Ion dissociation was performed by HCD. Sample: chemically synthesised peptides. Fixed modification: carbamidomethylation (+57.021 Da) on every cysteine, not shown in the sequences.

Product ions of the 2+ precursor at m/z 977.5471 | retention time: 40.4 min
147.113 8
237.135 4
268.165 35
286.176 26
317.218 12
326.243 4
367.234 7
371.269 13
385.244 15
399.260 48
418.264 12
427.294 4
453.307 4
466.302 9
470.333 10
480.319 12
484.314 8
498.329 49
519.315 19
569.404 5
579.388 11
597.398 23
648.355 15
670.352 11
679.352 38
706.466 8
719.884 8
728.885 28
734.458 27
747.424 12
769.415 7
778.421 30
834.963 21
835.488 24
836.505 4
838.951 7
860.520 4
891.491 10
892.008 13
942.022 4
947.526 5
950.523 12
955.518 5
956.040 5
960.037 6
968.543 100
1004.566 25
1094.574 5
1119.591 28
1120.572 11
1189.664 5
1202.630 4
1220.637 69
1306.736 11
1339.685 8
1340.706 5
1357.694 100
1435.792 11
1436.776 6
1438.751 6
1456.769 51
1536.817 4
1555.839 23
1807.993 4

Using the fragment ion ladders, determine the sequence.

Precursor (2+) at m/z 977.5471: neutral mass 1953.080 Da.

y ladder from the C-terminus, baseline water + proton = 19.018:
y1 147.113: +128.095 = K
y3 317.218: +170.105 = a gap that could be A + V, or G + L/I
y4 418.264: +101.046 = T
y5 519.315: +101.051 = T
y6 648.355: +129.040 = E
y7 747.424: +99.069 = V
y8 860.520: +113.096 = L/I
y10 1004.566: +144.046 = a gap that could be G + S
y11 1119.591: +115.025 = D
y12 1220.637: +101.046 = T
y13 1357.694: +137.057 = H
y14 1456.769: +99.075 = V
y15 1555.839: +99.070 = V
From the last y ion to the whole peptide (MH+): 398.25 = a gap (residues unknown)

The b ions, taken from the N-terminus, build up from a proton (1.007):
b ion 286.176: +285.169 = a gap (residues unknown)
b ion 399.260: +113.084 = L/I
b ion 498.329: +99.069 = V
b ion 597.398: +99.069 = V
b ion 734.458: +137.060 = H
b ion 950.523: +216.065 = a gap that could be D + T, or E + S
b ion 1094.574: +144.051 = a gap that could be G + S
b ion 1306.736: +212.162 = a gap that could be L/I + V
b ion 1435.792: +129.056 = E
b ion 1807.993: +372.201 = a gap (residues unknown)
The gap from the last b ion to the whole peptide (MH+, less water) is 128.08, which corresponds to K

What the steps support is <gap 285.169>LVVHTD<gap 144.051>LVETT<gap 170.105>K; they leave the rest open. L stands for leucine or isoleucine, which have the same mass.

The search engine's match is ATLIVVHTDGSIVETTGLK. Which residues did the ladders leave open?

ATL accounts for the 285.169 gap (calc. 285.169).
GS accounts for the 144.051 gap (calc. 144.053).
GL accounts for the 170.105 gap (calc. 170.106).
Total: 1953.078 Da calculated, 1953.080 Da from the precursor.

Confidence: 0.99
Marked peaks: 147.113 y1; 317.218 y3; 418.264 y4; 519.315 y5; 648.355 y6; 747.424 y7; 860.520 y8; 947.526 y9; 1004.566 y10; 1119.591 y11; 1220.637 y12; 1357.694 y13; 679.352 y13++; 1456.769 y14; 728.885 y14++; 1555.839 y15; 778.421 y15++; 834.963 y16++; 891.491 y17++; 942.022 y18++; 286.176 b3; 399.260 b4; 498.329 b5; 597.398 b6; 734.458 b7; 950.523 b9; 1094.574 b11; 1306.736 b13; 1435.792 b14; 1536.817 b15; 1807.993 b18; 1202.630 y12-H2O; 1339.685 y13-H2O; 670.352 y13-H2O++; 1438.751 y14-H2O; 719.884 y14-H2O++; 769.415 y15-H2O++; 268.165 b3-H2O; 480.319 b5-H2O; 579.388 b6-H2O; 1189.664 b12-H2O; 838.951 b17-H2O++; 470.333 a5; 569.404 a6; 706.466 a7; 968.543 p-H2O++; 237.135 internal-VH; 326.243 internal-LIV; 427.294 internal-TLIV